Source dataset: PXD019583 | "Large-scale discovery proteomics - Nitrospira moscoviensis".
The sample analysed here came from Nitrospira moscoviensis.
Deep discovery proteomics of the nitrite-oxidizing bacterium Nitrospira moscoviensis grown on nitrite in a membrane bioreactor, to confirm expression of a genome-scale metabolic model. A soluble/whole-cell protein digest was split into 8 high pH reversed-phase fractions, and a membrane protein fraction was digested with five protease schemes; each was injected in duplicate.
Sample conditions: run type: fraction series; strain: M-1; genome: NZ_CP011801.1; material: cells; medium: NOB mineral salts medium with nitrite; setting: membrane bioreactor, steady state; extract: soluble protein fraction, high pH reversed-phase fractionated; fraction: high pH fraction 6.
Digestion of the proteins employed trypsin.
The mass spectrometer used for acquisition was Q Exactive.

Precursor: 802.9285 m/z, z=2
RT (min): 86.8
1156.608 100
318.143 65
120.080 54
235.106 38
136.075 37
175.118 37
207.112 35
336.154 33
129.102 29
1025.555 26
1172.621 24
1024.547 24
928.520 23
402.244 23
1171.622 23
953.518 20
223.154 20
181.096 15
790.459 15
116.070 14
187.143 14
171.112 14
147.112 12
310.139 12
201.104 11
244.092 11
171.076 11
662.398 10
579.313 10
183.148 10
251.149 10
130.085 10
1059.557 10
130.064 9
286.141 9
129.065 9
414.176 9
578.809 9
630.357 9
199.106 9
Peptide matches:
* SFTLPMGQLEVGGLR	90%
Formula: C71H117N19O21S
Intensity explained: 55%
Bonds covered: 8 of 14
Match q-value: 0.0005
Observed mass: 1603.842 Da
Residues whose order the peaks leave open: S1-F2, G7-L9, E10-V11, G12-L14
Marked peaks:
| m/z | ion |
|---|---|
| 175.118 | y1 |
| 402.244 | y4 |
| 630.357 | y6 |
| 928.520 | y9 |
| 1059.557 | y10 |
| 1156.608 | y11 |
| 578.809 | y11(2+) |
| 235.106 | b2 |
| 336.154 | b3 |
| 318.143 | b3-H2O |
| 207.112 | a2 |
| 171.112 | internal GL |
| 286.141 | internal EVG |
| 414.176 | internal PMGQ |
| 120.080 | F immonium |
| 579.313 | y11(2+) M+1 |